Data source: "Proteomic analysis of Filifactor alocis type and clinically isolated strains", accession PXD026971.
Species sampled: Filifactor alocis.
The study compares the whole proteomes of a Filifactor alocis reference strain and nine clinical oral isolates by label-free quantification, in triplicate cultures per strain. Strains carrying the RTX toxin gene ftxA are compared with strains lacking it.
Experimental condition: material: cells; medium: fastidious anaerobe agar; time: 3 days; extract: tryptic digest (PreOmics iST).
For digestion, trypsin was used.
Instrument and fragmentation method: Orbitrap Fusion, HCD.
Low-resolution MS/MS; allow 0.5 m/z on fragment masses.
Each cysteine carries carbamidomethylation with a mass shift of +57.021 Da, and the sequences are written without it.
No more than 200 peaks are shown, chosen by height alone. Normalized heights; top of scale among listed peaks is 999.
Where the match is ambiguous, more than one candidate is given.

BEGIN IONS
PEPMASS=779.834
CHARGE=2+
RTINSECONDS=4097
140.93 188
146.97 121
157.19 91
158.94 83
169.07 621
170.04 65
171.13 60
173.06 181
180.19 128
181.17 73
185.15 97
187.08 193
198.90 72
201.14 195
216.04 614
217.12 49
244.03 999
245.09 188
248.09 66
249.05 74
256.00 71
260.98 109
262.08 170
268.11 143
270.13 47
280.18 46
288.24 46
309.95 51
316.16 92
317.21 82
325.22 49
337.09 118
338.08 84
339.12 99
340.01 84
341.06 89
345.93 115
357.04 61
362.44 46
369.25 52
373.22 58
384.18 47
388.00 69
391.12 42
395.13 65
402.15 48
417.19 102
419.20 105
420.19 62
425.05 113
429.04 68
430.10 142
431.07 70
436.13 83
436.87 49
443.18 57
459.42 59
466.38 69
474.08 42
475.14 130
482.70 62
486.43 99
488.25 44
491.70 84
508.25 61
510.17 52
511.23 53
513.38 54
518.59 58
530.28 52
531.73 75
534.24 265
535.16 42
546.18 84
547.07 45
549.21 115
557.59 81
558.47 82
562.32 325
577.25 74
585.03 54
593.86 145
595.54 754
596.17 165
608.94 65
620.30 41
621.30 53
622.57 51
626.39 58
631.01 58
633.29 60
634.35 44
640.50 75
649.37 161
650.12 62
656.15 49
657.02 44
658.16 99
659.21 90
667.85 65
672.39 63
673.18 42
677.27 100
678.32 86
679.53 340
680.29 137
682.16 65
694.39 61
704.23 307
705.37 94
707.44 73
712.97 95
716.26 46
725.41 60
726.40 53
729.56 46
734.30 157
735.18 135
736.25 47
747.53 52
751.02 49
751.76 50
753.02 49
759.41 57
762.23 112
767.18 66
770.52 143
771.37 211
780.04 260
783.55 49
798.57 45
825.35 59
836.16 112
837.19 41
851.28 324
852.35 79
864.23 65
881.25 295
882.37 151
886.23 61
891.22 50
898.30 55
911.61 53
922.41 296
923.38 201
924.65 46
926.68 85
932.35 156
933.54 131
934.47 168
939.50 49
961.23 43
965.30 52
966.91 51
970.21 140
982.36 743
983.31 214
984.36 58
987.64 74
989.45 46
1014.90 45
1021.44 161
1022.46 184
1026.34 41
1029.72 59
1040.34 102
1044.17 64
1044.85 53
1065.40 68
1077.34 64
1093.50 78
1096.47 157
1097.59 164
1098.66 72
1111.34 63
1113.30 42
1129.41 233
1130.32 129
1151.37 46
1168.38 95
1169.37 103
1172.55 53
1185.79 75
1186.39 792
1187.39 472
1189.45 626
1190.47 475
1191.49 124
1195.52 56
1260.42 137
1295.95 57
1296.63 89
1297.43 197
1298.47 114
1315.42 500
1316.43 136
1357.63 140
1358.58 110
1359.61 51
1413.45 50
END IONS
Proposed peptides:
#1 GWEGFTFGDHYDK [confident, 99%]
Mods: none
Elemental formula: C73H91N17O22
Calculated mass: 1557.6525 Da
Protein's organism: Filifactor alocis
Neutral mass: 1557.653 Da
Interpreted peaks:
y1+	146.97
W immonium	158.94
a2+	216.04
b2+	244.03
y2+	262.08
a4+	402.15
y3+	425.05
b4+	430.10
y8++	491.70
a5+	549.21
y4+	562.32
b5+	577.25
y10++	593.86
b11++ or y11-H2O++	649.37
y11++	658.16
y5+	677.27
y6-H2O+	716.26
y6+	734.30
b7+	825.35
y7+	881.25
y8-NH3+	965.30
y8+	982.36
y8+ isotope	983.31
y9+	1129.41
y9+ isotope	1130.32
y10-NH3+	1169.37
y10+	1186.39
y10+ isotope	1187.39
b11+	1297.43
y11+	1315.42
y11+ isotope	1316.43